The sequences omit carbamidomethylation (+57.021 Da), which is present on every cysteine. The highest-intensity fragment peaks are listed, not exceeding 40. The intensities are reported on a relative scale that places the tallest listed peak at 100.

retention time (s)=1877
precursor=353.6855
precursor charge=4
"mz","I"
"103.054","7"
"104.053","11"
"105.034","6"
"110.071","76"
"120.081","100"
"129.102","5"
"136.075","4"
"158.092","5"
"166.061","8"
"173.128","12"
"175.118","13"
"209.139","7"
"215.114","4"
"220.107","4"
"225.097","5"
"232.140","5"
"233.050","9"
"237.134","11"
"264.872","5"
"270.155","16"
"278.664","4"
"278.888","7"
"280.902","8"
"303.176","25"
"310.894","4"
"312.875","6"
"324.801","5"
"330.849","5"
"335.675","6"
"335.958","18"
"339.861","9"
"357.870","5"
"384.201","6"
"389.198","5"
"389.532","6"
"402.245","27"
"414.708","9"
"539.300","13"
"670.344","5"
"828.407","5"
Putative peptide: FVHSLGTMHVAGR
How sure: near certain, 99%
Modified residues: none; Formula: C62H98N20O16S; Precursor mass error: -4.3 ppm; Matched intensity: 73%; Cleavages seen: 9 of 12; From protein: HD/PDEase domain-containing protein (NITMOv2_3545, A0A0K2GH56); Species: Nitrospira moscoviensis; Measured neutral mass: 1410.713 Da; Residues whose order the peaks leave open: F1-V2, S4-L5, G6-T7
Fragment assignments: 175.118 = y(1), 232.140 = y(2), 303.176 = y(3), 402.245 = y(4), 539.300 = y(5), 270.155 = y(5)++, 670.344 = y(6), 335.675 = y(6)++, 828.407 = y(8), 414.708 = y(8)++, 389.198 = y(11)+++, 384.201 = b(3), 158.092 = y(1)-NH3, 215.114 = y(2)-NH3, 209.139 = int VH-CO, 225.097 = int HS, 237.134 = int VH, 104.053 = immonium M, 110.071 = immonium H, 120.081 = immonium F, 389.532 = y(11)+++ isotope

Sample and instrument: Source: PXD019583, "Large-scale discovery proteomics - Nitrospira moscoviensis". Sample species: Nitrospira moscoviensis. For digestion, trypsin was used. The mass spectrometer was Q Exactive.